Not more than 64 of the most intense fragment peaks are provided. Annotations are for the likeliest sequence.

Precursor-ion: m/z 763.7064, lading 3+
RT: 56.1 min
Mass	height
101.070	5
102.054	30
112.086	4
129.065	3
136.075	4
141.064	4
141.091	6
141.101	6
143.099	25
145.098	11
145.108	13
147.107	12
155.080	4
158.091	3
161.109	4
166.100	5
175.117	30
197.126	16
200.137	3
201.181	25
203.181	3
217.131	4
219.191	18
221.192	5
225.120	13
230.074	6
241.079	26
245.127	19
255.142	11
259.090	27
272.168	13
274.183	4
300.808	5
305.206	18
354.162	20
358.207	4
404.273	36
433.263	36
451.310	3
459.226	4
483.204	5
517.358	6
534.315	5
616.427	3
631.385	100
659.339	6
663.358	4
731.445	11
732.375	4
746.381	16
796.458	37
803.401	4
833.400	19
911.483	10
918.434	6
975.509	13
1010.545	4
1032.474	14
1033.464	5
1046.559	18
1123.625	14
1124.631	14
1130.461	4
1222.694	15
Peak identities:
175.117  y(1) +R
274.183  y(2) +V
631.385  y(5) +PFI
975.509  y(8) +TQD
1046.559  y(9) +A
433.263  b(1) +[iTRAQ8plex]-Q
534.315  b(2) +T
663.358  b(3) +E
1130.461  b(7)
158.091  y(1)-NH3
732.375  b(4)-H3PO4
803.401  b(5)-H3PO4
918.434  b(6)-H3PO4
1032.474  b(7)-H3PO4
358.207  internal-PFI
101.070  Imm-Q
102.054  Imm-E
112.086  Imm-R-NH3
What it could be:
  [iTRAQ8plex]-QTES[Phospho]ADNIATQDPFIVR | high
Mods: an iTRAQ 8-plex tag on the N-terminus and phosphorylation on S4 | Calculated mass: 2288.0993 Da | Matched intensity: 35% | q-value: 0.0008 | Order not fixed by the main ion series: S4-N7, T10-D12, P13-I15

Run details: The origin of the sample is Drosophila melanogaster. Male reproductive systems (testis, accessory gland, ejaculatory duct and bulb) dissected; proteins extracted, digested, iTRAQ-labelled, phosphopeptides enriched with TiO2; LC-MS/MS on Q Exactive HF. Sample details: material: male reproductive system (testis, accessory gland, ejaculatory duct, ejaculatory bulb); extract: TiO2 phosphopeptide enrichment; mixed conditions: Wolbachia wMel-infected and uninfected males, 3 replicates each. The digest was prepared with trypsin. The fragmentation method was HCD, and the measurements were made on Q Exactive HF.